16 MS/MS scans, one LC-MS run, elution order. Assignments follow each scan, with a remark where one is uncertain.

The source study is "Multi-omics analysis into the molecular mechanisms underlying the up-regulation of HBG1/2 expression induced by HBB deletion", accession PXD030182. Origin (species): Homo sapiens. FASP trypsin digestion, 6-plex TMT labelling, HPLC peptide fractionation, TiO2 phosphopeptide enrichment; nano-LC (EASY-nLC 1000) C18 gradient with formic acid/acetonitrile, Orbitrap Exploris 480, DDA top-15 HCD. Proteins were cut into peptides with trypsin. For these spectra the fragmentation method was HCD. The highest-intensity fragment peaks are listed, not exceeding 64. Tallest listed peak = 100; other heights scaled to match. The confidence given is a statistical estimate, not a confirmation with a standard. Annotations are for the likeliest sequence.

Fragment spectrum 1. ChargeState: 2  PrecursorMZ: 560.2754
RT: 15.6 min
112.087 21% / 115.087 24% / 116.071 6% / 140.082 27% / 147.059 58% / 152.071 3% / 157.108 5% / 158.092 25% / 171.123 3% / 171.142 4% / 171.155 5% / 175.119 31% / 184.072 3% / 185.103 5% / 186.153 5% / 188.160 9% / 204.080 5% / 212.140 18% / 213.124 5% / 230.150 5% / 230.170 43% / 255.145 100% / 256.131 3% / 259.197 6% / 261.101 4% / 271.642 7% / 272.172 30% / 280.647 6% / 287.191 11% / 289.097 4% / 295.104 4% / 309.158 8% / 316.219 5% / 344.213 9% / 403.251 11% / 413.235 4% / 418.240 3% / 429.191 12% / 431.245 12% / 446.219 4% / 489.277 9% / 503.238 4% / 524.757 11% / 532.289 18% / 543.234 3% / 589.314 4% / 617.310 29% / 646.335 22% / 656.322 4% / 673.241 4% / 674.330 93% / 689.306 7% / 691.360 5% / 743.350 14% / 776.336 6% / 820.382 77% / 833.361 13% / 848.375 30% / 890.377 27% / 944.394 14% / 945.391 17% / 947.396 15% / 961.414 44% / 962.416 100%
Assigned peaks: 175.119 y1, 272.172 y2, 446.219 y3, 503.238 y4, 689.306 y6, 776.336 y7, 833.361 y8, 287.191 b1, 344.213 b2, 431.245 b3, 617.310 b5, 674.330 b6, 848.375 b7, 157.108 y1-H2O, 158.092 y1-NH3, 255.145 y2-NH3, 429.191 y3-NH3, 543.234 y5-NH3, 413.235 b3-H2O, 656.322 b6-H2O, 259.197 a1, 316.219 a2, 403.251 a3, 589.314 a5, 646.335 a6, 820.382 a7, 289.097 int GGC[+71.0371], 112.087 immonium R-NH3, 230.170 whole tag
Proposed sequence: [+229.1629]-GGSEGGC[+71.0371]PR
Estimated probability: 90%
Could also be: none

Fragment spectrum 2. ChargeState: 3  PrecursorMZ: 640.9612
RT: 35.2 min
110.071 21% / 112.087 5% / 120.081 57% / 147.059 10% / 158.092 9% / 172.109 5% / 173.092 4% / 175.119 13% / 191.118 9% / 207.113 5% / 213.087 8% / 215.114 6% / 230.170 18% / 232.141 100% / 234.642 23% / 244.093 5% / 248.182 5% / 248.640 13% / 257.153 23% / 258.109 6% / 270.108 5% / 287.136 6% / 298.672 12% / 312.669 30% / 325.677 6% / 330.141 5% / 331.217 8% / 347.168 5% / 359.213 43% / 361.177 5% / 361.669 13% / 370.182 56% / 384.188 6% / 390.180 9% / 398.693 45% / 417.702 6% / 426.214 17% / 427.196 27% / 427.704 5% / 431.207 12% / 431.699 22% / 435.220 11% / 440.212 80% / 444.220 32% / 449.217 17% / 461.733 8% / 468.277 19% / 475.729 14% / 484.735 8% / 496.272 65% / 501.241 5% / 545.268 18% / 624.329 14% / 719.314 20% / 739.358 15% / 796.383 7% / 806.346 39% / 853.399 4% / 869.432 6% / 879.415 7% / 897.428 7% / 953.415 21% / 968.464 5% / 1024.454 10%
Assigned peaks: 175.119 y1, 232.141 y2, 347.168 y3, 444.220 y4, 545.268 y5, 719.314 y6, 806.346 y7, 953.415 y8, 1024.454 y9, 359.213 b1, 496.272 b2, 248.640 b2++, 624.329 b3, 312.669 b3++, 739.358 b4, 370.182 b4++, 796.383 b5, 398.693 b5++, 897.428 b6, 449.217 b6++, 968.464 b7, 484.735 b7++, 158.092 y1-NH3, 215.114 y2-NH3, 330.141 y3-NH3, 426.214 y4-H2O, 427.196 y4-NH3, 361.177 b4-H2O++, 361.669 b4-NH3++, 390.180 b5-NH3++, 879.415 b6-H2O, 440.212 b6-H2O++, 475.729 b7-H2O++, 331.217 a1, 468.277 a2, 869.432 a6, 173.092 int TA, 213.087 int PD, 244.093 int QD, 270.108 int PDG, 110.071 immonium H, 112.087 immonium R-NH3, 120.081 immonium F, 230.170 whole tag
Proposed sequence: [+229.1629]-EHQDGTAFSC[+71.0371]TPDGR
Estimated probability: 90%
Could also be: none

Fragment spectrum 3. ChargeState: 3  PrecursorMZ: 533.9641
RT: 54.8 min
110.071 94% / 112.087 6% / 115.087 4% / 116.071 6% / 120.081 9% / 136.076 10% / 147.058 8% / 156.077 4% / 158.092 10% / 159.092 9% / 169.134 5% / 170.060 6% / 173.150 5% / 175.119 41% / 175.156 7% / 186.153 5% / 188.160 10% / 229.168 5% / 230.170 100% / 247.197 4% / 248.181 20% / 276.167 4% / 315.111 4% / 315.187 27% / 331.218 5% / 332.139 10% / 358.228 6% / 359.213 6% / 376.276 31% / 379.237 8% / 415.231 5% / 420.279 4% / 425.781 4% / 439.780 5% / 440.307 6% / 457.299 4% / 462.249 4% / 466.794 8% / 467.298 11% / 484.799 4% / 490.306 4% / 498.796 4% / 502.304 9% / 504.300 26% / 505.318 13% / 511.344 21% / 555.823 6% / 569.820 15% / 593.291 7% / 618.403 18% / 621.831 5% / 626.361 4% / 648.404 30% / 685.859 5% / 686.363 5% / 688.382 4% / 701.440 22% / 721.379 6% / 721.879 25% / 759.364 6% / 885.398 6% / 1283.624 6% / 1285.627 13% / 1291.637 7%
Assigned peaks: 175.119 y1, 462.249 y3, 593.291 y4, 885.398 y6, 621.831 y7++, 358.228 b1, 439.780 b3++, 504.300 b4++, 569.820 b5++, 626.361 b6++, 158.092 y1-NH3, 332.139 y2-NH3, 112.087 immonium R-NH3, 136.076 immonium Y, 230.170 whole tag
Proposed sequence: [+229.1629]-QK[+229.1629]YEMLC[+71.0371]R
Estimated probability: 90%
Could also be: none

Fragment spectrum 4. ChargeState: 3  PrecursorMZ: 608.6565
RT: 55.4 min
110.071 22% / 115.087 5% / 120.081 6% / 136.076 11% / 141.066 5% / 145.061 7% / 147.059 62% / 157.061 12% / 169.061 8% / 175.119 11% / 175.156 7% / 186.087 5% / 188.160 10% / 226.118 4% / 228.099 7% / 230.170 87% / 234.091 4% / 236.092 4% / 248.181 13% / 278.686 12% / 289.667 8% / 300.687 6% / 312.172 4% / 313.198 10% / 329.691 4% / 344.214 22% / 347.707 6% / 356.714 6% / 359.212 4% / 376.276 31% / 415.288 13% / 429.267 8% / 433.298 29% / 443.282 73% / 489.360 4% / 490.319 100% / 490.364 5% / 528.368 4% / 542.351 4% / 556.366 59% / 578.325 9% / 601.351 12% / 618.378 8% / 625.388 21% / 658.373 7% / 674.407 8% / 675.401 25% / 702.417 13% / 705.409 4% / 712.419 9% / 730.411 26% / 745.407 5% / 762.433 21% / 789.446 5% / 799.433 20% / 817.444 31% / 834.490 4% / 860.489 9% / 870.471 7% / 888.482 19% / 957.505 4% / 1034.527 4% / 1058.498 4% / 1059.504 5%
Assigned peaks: 376.276 y1, 433.298 y2, 490.319 y3, 618.378 y4, 675.401 y5, 762.433 y6, 344.214 b1, 443.282 b2, 556.366 b3, 730.411 b4, 817.444 b5, 888.482 b6, 601.351 y4-NH3, 658.373 y5-NH3, 329.691 y5-NH3++, 745.407 y6-NH3, 799.433 b5-H2O, 870.471 b6-H2O, 415.288 a2, 528.368 a3, 702.417 a4, 789.446 a5, 860.489 a6, 145.061 int SG, 186.087 int GQ, 230.170 whole tag
Proposed sequence: [+229.1629]-NVLC[+71.0371]SAC[+71.0371]SGQGGK[+229.1629]
Estimated probability: 90%
Could also be: none

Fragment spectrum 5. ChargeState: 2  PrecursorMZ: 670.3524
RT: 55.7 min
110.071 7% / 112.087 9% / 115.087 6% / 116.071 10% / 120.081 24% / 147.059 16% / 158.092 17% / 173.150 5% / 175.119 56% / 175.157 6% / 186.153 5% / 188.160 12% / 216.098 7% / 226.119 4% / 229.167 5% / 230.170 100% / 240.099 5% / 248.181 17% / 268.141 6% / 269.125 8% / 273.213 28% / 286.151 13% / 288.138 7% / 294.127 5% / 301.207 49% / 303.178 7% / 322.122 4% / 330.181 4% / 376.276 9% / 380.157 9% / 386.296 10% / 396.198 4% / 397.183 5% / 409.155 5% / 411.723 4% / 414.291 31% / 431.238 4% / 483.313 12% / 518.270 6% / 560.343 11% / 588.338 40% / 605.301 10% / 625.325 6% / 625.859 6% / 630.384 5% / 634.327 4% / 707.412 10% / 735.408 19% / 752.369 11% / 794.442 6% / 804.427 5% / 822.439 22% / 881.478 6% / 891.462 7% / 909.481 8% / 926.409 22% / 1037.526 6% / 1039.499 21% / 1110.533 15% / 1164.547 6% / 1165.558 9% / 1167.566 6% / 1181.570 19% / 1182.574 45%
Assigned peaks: 175.119 y1, 303.178 y2, 431.238 y3, 518.270 y4, 605.301 y5, 752.369 y6, 926.409 y7, 1039.499 y8, 301.207 b1, 414.291 b2, 588.338 b3, 735.408 b4, 822.439 b5, 1037.526 b7, 158.092 y1-NH3, 286.151 y2-NH3, 804.427 b5-H2O, 891.462 b6-H2O, 273.213 a1, 386.296 a2, 560.343 a3, 707.412 a4, 794.442 a5, 216.098 int SQ, 288.138 int LC[+71.0371], 294.127 int C[+71.0371]F-CO, 322.122 int C[+71.0371]F, 409.155 int C[+71.0371]FS, 112.087 immonium R-NH3, 120.081 immonium F, 230.170 whole tag
Proposed sequence: [+229.1629]-ALC[+71.0371]FSSQQR
Estimated probability: 90%
Could also be: none

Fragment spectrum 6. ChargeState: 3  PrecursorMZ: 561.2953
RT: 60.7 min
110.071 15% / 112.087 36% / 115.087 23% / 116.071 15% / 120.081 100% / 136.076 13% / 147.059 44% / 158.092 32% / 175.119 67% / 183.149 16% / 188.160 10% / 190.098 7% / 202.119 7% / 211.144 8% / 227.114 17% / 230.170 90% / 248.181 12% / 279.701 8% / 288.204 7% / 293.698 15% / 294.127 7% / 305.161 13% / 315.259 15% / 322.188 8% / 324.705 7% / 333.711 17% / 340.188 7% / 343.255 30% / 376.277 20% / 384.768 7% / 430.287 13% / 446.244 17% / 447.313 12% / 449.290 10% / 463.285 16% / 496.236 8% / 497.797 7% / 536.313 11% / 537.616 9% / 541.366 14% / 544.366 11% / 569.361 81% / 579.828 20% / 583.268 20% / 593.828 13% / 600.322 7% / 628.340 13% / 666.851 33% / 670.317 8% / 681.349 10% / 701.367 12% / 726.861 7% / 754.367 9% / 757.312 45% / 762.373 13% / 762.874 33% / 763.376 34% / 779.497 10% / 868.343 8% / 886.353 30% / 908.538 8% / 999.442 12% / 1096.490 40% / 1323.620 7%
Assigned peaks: 175.119 y1, 322.188 y2, 496.236 y3, 583.268 y4, 757.312 y5, 886.353 y6, 999.442 y7, 1096.490 y8, 670.317 y10++, 343.255 b1, 430.287 b2, 293.698 b3++, 463.285 b6++, 593.828 b8++, 158.092 y1-NH3, 305.161 y2-NH3, 868.343 y6-H2O, 569.361 b3-NH3, 333.711 b4-NH3++, 779.497 b5-NH3, 908.538 b6-NH3, 315.259 a1, 183.149 int PL-CO, 211.144 int PL, 340.188 int PLE, 112.087 immonium R-NH3, 120.081 immonium F, 230.170 whole tag
Proposed sequence: [+229.1629]-LSRPLEC[+71.0371]SC[+71.0371]FR
Estimated probability: 90%
Could also be: none

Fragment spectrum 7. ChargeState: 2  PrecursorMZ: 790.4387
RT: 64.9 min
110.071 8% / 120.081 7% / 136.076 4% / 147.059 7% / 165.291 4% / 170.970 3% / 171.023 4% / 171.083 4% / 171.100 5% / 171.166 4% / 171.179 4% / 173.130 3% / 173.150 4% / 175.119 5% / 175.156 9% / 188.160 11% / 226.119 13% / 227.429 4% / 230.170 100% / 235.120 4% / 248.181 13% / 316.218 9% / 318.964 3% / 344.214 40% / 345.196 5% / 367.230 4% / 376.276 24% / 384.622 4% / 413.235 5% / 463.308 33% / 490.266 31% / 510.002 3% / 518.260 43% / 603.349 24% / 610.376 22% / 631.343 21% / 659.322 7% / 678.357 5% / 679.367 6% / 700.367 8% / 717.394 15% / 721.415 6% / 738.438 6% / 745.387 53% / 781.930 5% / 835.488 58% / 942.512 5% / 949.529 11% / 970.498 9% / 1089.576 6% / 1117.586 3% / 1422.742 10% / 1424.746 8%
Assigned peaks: 376.276 y1, 463.308 y2, 610.376 y3, 738.438 y4, 835.488 y5, 949.529 y6, 344.214 b1, 518.260 b2, 631.343 b3, 745.387 b4, 970.498 b6, 721.415 y4-NH3, 316.218 a1, 490.266 a2, 603.349 a3, 717.394 a4, 781.930 p-NH3++, 226.119 int PQ, 120.081 immonium F, 230.170 whole tag
Proposed sequence: [+229.1629]-NC[+71.0371]LNPQFSK[+229.1629]
Estimated probability: 90%
Could also be: none

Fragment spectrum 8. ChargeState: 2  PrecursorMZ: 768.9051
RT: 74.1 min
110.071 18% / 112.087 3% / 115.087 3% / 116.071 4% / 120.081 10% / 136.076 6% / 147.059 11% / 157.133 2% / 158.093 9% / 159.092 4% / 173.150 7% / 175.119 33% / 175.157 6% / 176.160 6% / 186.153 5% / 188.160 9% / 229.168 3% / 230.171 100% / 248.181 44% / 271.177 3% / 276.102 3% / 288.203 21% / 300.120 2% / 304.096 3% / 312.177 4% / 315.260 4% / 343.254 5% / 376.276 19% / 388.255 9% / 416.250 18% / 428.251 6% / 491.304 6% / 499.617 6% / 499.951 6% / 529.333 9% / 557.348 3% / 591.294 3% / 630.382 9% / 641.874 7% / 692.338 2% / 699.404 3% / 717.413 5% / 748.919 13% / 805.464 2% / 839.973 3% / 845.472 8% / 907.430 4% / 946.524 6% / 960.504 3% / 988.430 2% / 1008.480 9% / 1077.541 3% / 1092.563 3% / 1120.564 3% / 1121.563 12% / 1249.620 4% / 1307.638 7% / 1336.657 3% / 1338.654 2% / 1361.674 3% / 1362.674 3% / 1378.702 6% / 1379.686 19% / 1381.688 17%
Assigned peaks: 175.119 y1, 288.203 y2, 591.294 y4, 692.338 y5, 907.430 y7, 1008.480 y8, 1121.563 y9, 416.250 b1, 529.333 b2, 630.382 b3, 717.413 b4, 845.472 b5, 946.524 b6, 1120.564 b7, 1249.620 b8, 158.093 y1-NH3, 271.177 y2-NH3, 699.404 b4-H2O, 388.255 a1, 112.087 immonium R-NH3, 159.092 immonium W, 230.171 whole tag
Proposed sequence: [+229.1629]-WLTSQTC[+71.0371]EIR
Estimated probability: 90%
Could also be: none

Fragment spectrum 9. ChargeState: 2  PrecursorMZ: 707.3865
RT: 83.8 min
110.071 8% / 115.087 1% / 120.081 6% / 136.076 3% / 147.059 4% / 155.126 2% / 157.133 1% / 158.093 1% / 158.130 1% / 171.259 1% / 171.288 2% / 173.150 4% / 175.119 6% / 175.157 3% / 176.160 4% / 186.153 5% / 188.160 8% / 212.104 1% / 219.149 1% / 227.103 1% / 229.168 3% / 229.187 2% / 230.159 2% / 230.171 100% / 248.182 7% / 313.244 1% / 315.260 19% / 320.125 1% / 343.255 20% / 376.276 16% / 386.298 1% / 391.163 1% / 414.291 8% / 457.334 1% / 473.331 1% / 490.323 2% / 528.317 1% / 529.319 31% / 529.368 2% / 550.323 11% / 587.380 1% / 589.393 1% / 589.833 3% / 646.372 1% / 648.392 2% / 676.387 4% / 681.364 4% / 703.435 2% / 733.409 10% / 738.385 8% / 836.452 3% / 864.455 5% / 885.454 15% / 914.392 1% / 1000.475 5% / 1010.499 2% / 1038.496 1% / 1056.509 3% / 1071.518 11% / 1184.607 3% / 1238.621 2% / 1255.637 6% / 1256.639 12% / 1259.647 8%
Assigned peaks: 376.276 y1, 550.323 y2, 681.364 y3, 738.385 y4, 885.454 y5, 1000.475 y6, 1071.518 y7, 343.255 b1, 414.291 b2, 529.319 b3, 676.387 b4, 733.409 b5, 864.455 b6, 1038.496 b7, 315.260 a1, 386.298 a2, 648.392 a4, 836.452 a6, 1010.499 a7, 320.125 int DFG, 391.163 int ADFG, 120.081 immonium F, 230.171 whole tag
Proposed sequence: [+229.1629]-IADFGMC[+71.0371]K[+229.1629]
Estimated probability: 80%
Could also be: [+229.1629]-LADFGMC[+71.0371]K[+229.1629] - 5%

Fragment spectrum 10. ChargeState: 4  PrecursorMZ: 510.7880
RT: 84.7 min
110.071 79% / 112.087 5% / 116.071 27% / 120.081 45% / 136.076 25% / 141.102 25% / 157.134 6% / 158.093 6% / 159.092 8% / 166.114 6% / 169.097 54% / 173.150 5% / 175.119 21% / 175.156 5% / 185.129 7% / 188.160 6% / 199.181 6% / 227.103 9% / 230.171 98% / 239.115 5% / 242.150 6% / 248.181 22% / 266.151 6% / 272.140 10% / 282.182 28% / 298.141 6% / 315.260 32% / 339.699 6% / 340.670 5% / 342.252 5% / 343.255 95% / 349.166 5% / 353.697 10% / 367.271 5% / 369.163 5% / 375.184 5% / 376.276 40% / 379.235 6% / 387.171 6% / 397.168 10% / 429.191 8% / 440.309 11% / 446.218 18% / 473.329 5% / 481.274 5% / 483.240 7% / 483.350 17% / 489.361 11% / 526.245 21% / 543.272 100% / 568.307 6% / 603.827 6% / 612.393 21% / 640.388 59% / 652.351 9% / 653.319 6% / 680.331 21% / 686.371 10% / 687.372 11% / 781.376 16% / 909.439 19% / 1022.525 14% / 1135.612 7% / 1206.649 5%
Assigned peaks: 175.119 y1, 349.166 y2, 446.218 y3, 543.272 y4, 272.140 y4++, 680.331 y5, 340.670 y5++, 781.376 y6, 909.439 y7, 1022.525 y8, 1135.612 y9, 568.307 y9++, 1206.649 y10, 603.827 y10++, 652.351 y11++, 343.255 b1, 440.309 b2, 640.388 b4, 158.093 y1-NH3, 429.191 y3-NH3, 526.245 y4-NH3, 315.260 a1, 483.350 a3, 612.393 a4, 141.102 int PA-CO, 157.134 int AL-CO, 169.097 int PA, 185.129 int AL, 227.103 int EP, 239.115 int TH, 242.150 int LQ, 266.151 int PPA, 282.182 int PAL, 298.141 int PAE, 379.235 int PPAL, 110.071 immonium H, 112.087 immonium R-NH3, 230.171 whole tag
Proposed sequence: [+229.1629]-LPAEPPALLQTHPPC[+71.0371]R
Estimated probability: 90%
Could also be: none

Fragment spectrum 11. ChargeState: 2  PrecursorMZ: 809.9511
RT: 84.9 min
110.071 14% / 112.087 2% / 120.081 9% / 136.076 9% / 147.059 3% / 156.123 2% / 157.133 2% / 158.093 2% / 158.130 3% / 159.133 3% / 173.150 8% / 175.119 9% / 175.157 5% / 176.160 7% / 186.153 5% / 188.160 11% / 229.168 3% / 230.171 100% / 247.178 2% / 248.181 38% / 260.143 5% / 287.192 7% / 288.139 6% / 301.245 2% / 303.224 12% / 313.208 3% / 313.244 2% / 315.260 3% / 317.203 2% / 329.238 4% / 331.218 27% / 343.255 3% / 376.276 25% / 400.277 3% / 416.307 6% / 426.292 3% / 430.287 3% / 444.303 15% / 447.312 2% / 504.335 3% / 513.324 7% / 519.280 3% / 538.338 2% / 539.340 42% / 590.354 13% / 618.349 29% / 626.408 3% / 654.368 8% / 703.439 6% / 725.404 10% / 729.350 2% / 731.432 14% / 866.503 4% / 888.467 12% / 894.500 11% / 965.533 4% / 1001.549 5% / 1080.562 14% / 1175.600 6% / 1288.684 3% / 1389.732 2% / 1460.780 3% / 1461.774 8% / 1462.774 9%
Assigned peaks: 376.276 y1, 539.340 y2, 654.368 y3, 725.404 y4, 888.467 y5, 1001.549 y6, 1175.600 y7, 1288.684 y8, 331.218 b1, 444.303 b2, 618.349 b3, 731.432 b4, 894.500 b5, 965.533 b6, 1080.562 b7, 426.292 b2-H2O, 303.224 a1, 416.307 a2, 590.354 a3, 703.439 a4, 866.503 a5, 260.143 int LC[+71.0371]-CO, 288.139 int LC[+71.0371], 136.076 immonium Y, 230.171 whole tag
Proposed sequence: [+229.1629]-TLC[+71.0371]IYADYK[+229.1629]
Estimated probability: 90%
Could also be: none

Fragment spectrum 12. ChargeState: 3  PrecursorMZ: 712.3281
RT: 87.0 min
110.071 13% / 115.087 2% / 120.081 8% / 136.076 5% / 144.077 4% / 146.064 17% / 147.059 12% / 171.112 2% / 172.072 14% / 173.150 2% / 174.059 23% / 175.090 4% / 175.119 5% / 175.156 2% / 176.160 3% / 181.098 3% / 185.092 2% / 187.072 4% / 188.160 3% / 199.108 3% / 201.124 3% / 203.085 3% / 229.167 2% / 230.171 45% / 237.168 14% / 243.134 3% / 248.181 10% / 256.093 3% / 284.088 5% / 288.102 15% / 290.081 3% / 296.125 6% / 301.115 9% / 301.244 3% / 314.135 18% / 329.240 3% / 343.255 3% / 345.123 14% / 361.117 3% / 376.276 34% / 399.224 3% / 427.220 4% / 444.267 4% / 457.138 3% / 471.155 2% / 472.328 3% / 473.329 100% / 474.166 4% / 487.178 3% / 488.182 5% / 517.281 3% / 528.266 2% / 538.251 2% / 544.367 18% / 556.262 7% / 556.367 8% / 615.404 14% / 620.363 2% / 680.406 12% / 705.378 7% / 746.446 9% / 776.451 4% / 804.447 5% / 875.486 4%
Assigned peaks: 376.276 y1, 473.329 y2, 237.168 y2++, 544.367 y3, 615.404 y4, 746.446 y5, 875.486 y6, 174.059 b1, 288.102 b2, 345.123 b3, 474.166 b4, 457.138 b4-NH3, 146.064 a1, 144.077 int NG-CO, 171.112 int PT-CO, 172.072 int NG, 175.090 int MA-CO, 181.098 int PT-H2O, 187.072 int GE, 199.108 int PT, 203.085 int MA, 243.134 int LE, 290.081 int DC[+71.0371], 296.125 int PTD-H2O, 301.115 int NGE, 314.135 int PTD, 361.117 int ADC[+71.0371], 427.220 int PTDL, 488.182 int DC[+71.0371]PT, 556.262 int PTDLE, 230.171 whole tag
Proposed sequence: [+42.0106]-MNGEADC[+71.0371]PTDLEMAAPK[+229.1629]
Estimated probability: 90%
Could also be: none

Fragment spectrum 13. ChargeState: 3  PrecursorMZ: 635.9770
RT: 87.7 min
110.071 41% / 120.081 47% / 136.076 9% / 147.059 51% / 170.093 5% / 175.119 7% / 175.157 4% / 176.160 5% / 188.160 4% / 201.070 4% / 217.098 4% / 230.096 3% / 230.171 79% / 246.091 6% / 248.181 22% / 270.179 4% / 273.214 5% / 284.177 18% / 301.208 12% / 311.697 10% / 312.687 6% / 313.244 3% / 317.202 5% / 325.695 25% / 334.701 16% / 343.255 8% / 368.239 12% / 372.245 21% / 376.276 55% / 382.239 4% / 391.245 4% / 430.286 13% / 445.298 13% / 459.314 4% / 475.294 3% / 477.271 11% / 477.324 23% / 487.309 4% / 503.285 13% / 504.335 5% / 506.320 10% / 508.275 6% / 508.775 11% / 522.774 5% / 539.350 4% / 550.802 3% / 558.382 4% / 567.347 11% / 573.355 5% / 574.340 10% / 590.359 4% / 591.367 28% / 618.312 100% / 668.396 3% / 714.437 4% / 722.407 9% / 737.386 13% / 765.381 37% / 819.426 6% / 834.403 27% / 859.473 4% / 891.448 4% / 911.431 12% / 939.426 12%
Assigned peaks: 376.276 y1, 477.324 y2, 591.367 y3, 722.407 y4, 301.208 b1, 372.245 b2, 503.285 b3, 618.312 b4, 765.381 b5, 939.426 b6, 459.314 y2-H2O, 573.355 y3-H2O, 574.340 y3-NH3, 819.426 y5-NH3, 273.214 a1, 475.294 a3, 737.386 a5, 911.431 a6, 246.091 int MN, 120.081 immonium F, 230.171 whole tag
Proposed sequence: [+229.1629]-AAMDFC[+71.0371]MNMNTK[+229.1629]
Estimated probability: 90%
Could also be: none

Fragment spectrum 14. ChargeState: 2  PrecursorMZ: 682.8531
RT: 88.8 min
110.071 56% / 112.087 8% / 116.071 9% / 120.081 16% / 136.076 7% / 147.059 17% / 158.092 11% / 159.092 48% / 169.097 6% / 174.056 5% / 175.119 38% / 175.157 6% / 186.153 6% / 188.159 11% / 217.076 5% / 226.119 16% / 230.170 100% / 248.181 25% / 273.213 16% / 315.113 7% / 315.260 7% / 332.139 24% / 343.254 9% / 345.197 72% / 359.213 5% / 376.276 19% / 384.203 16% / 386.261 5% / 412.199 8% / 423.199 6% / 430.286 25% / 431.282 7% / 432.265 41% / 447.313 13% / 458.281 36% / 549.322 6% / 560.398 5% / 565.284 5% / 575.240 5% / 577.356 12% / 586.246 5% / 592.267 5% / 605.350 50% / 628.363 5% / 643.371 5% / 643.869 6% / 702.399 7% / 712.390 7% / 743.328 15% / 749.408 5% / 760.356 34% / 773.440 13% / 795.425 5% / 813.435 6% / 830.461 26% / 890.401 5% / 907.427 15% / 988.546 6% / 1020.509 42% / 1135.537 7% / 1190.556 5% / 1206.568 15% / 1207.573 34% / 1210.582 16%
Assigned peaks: 175.119 y1, 592.267 y4, 760.356 y6, 907.427 y7, 1020.509 y8, 345.197 b1, 458.281 b2, 605.350 b3, 702.399 b4, 773.440 b5, 830.461 b6, 158.092 y1-NH3, 332.139 y2-NH3, 575.240 y4-NH3, 743.328 y6-NH3, 890.401 y7-NH3, 430.286 a2, 577.356 a3, 169.097 int PA, 226.119 int PAG, 412.199 int PAGW, 586.246 int PAGWC[+71.0371], 112.087 immonium R-NH3, 120.081 immonium F, 159.092 immonium W, 230.170 whole tag
Proposed sequence: [+229.1629]-DIFPAGWC[+71.0371]R
Estimated probability: 90%
Could also be: none

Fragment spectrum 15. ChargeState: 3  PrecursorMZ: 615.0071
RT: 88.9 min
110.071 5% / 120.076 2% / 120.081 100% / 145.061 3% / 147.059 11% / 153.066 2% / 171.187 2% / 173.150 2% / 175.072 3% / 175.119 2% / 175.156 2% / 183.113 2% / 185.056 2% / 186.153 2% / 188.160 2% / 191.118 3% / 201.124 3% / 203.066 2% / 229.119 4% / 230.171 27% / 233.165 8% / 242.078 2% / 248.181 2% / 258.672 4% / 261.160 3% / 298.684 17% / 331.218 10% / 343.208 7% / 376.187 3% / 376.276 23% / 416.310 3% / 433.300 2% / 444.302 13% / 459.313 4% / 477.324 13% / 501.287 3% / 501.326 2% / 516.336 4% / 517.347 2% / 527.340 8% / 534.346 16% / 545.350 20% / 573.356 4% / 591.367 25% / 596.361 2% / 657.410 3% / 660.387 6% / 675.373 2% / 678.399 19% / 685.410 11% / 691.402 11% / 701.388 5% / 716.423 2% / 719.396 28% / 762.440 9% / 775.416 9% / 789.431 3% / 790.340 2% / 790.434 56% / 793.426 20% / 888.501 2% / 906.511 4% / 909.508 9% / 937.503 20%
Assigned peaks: 376.276 y1, 477.324 y2, 534.346 y3, 591.367 y4, 678.399 y5, 793.426 y6, 906.511 y7, 331.218 b1, 444.302 b2, 545.350 b3, 719.396 b4, 790.434 b5, 937.503 b6, 459.313 y2-H2O, 516.336 y3-H2O, 258.672 y3-H2O++, 573.356 y4-H2O, 660.387 y5-H2O, 775.416 y6-H2O, 888.501 y7-H2O, 527.340 b3-H2O, 701.388 b4-H2O, 416.310 a2, 691.402 a4, 762.440 a5, 909.508 a6, 145.061 int SG, 175.072 int DS-CO, 185.056 int DS-H2O, 201.124 int LD-CO, 203.066 int DS, 229.119 int LD, 233.165 int FL-CO, 261.160 int FL, 376.187 int FLD, 120.081 immonium F, 230.171 whole tag
Proposed sequence: [+229.1629]-TLTC[+71.0371]AFLDSGGTK[+229.1629]
Estimated probability: 90%
Could also be: none

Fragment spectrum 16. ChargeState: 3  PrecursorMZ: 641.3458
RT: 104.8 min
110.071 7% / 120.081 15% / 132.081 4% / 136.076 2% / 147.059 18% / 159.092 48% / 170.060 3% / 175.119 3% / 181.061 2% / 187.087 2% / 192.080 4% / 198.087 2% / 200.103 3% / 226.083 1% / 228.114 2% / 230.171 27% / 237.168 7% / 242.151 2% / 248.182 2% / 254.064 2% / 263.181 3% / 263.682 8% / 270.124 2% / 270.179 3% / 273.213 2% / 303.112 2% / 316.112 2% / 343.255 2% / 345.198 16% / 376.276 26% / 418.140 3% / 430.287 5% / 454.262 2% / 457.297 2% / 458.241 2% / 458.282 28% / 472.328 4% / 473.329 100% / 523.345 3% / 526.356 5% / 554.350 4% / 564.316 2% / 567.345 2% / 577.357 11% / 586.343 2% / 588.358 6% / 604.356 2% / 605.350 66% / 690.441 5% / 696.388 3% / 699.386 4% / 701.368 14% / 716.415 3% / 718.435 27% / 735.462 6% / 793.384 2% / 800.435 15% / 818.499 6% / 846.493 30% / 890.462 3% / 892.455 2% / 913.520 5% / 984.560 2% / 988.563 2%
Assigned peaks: 376.276 y1, 473.329 y2, 237.168 y2++, 588.358 y3, 716.415 y4, 890.462 y5, 345.198 b1, 458.282 b2, 605.350 b3, 718.435 b4, 846.493 b5, 699.386 y4-NH3, 430.287 a2, 577.357 a3, 690.441 a4, 818.499 a5, 242.151 int IQ, 303.112 int C[+71.0371]Q, 418.140 int C[+71.0371]QD, 120.081 immonium F, 159.092 immonium W, 230.171 whole tag
Proposed sequence: [+229.1629]-DLFIQWC[+71.0371]QDPK[+229.1629]
Estimated probability: 90%
Could also be: none